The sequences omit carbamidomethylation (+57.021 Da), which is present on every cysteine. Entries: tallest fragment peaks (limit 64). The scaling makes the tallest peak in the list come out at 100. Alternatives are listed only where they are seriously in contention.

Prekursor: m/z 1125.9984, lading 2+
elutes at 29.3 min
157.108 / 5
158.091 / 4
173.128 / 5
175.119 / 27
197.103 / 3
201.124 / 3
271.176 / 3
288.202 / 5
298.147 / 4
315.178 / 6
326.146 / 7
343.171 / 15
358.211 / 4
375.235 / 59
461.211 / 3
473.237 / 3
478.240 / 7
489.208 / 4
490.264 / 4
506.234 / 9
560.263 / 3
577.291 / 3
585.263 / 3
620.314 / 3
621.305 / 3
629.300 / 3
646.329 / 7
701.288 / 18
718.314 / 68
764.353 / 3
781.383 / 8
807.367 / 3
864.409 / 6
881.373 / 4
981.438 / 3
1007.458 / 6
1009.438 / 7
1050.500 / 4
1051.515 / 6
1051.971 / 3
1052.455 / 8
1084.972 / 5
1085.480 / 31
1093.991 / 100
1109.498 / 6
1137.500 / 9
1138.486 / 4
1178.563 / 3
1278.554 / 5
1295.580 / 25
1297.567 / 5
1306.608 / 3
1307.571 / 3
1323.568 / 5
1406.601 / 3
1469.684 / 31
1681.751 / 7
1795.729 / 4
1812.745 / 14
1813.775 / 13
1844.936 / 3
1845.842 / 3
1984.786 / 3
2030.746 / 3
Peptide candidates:
#1 RGEYPDYQQWM(ox)GFSDSIR (99%)
Mods: oxidation on M11
Calculated monoisotopic mass: 2249.9800 Da
Mass error: +1.0 ppm
Intensity explained: 76%
Bonds covered: 13 of 17
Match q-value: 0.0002
Order not fixed by the main ion series: R1-E3, P5-D6, G12-F13
What each peak is: [(1093.991, "p-CH4SO^2"), (718.314, "b6"), (375.235, "y3"), (1469.684, "y12-CH4SO"), (175.119, "y1"), (1295.580, "a10"), (701.288, "b6-NH3"), (343.171, "b3"), (506.234, "b4"), (1137.500, "b9"), (781.383, "y7"), (326.146, "b3-NH3"), (478.240, "a4"), (1681.751, "y14-CH4SO"), (1009.438, "b8"), (315.178, "a3"), (1109.498, "a9"), (157.108, "y1-H2O"), (1323.568, "b10"), (288.202, "y2"), (173.128, "SI-CO internal"), (158.091, "y1-NH3"), (358.211, "y3-NH3"), (1050.500, "y9-CH4SO"), (490.264, "y4"), (881.373, "b7"), (489.208, "b4-NH3"), (197.103, "b2-NH3"), (271.176, "y2-NH3"), (981.438, "a8"), (1406.601, "b11-CH4SO"), (1306.608, "y11-CH4SO"), (1178.563, "y10-CH4SO"), (473.237, "y4-NH3"), (201.124, "SI internal"), (577.291, "y5"), (560.263, "y5-NH3"), (764.353, "y7-NH3")]

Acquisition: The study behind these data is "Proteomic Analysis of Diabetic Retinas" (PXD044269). Organism(s): Mus musculus. Conditions of this sample: strain: C57BL/6J; material: retina; extract: global proteome (no glycan enrichment). enzyme=trypsin. Acquisition: HCD on LTQ Orbitrap Velos.